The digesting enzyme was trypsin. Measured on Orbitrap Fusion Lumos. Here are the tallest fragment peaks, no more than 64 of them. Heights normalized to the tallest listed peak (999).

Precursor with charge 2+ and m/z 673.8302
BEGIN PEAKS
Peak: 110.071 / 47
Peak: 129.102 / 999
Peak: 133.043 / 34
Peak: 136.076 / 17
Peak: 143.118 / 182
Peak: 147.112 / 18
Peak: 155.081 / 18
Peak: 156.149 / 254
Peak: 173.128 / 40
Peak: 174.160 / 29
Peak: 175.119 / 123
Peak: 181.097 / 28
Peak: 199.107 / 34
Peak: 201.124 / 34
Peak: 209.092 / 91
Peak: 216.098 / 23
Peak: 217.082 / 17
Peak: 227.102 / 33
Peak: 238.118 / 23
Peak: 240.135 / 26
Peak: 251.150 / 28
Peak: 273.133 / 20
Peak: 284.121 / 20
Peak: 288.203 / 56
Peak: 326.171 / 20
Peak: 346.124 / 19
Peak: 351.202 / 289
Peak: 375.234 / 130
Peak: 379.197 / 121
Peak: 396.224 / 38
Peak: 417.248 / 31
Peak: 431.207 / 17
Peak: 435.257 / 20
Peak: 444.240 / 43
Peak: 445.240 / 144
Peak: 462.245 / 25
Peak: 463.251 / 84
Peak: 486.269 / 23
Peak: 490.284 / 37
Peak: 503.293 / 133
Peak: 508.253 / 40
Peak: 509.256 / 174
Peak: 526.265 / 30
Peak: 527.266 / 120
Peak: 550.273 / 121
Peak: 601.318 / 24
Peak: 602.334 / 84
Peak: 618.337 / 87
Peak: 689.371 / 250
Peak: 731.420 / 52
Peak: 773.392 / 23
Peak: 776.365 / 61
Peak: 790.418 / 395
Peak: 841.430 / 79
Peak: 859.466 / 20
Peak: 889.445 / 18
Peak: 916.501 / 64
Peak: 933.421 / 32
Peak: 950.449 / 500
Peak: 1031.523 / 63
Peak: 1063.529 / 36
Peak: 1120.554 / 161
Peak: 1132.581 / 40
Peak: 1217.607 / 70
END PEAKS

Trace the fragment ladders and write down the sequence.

The neutral mass calculated from the precursor m/z 673.8302 and charge 2+ is 1345.646 Da.

Series: y; read from: C-terminus; start: water plus a proton (19.018):
y1 175.119: +156.101 = R
y2 288.203: +113.084 = L/I
y3 375.234: +87.031 = S
y4 503.293: +128.059 = Q
y5 689.371: +186.078 = W
y6 790.418: +101.047 = T
y7 950.449: +160.031 = C(+57.02)
y8 1063.529: +113.080 = L/I
y9 1120.554: +57.025 = G
y10 1217.607: +97.053 = P
MH+ - last y ion: 129.05 = E

The b-ion series, read from the N-terminus, with a start of 1.007 (one proton):
b2 227.102: +226.095 = a gap that could be E + P
b3 284.121: +57.019 = G

Peptide matched to the spectrum: EPGLC[Carbamidomethyl]TWQSLR, computed mass 1345.645 Da. The mass differences alone cannot distinguish L from I.

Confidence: confident, 99%
Interpreted peaks:
175.119	y1
288.203	y2
375.234	y3
503.293	y4
689.371	y5
790.418	y6
950.449	y7
1063.529	y8
1120.554	y9
1217.607	y10
227.102	b2
284.121	b3
486.269	y4-17
773.392	y6-17
933.421	y7-17
209.092	b2-18
379.197	b4-18
199.107	a2
133.043	immonium C(cam)